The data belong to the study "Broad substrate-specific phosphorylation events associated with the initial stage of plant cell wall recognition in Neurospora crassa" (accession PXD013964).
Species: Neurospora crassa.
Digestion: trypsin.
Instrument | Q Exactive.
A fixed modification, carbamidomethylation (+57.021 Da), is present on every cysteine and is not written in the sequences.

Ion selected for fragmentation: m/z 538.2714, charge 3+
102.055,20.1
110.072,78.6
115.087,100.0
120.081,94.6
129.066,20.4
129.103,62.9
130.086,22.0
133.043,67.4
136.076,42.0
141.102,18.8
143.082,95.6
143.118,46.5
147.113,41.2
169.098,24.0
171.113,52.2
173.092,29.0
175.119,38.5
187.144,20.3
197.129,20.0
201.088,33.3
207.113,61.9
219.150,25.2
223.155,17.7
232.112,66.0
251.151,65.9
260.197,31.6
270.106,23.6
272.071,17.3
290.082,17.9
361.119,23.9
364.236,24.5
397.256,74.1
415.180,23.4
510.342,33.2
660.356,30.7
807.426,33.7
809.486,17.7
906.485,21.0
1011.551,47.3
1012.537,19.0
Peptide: AAAECVSDDALIHLK
Chance of being right: 99%
Lower-ranked matches: nothing close
Modified residues: only the fixed ones
Error: -0.2 ppm
Share of listed intensity explained: 48%
Protein's organism: Neurospora crassa
Precursor neutral mass: 1611.792 Da
Fragment annotation:
y1: 147.113
y2: 260.197
y3: 397.256
y4: 510.342
y7: 809.486
y9: 1011.551
b2: 143.082
y1-H2O: 129.103
y1-NH3: 130.086
a2: 115.087
int(AEC): 361.119
int(LIH): 364.236
int(DDAL): 415.180
Imm-E: 102.055
Imm-H: 110.072
Imm-C(cam): 133.043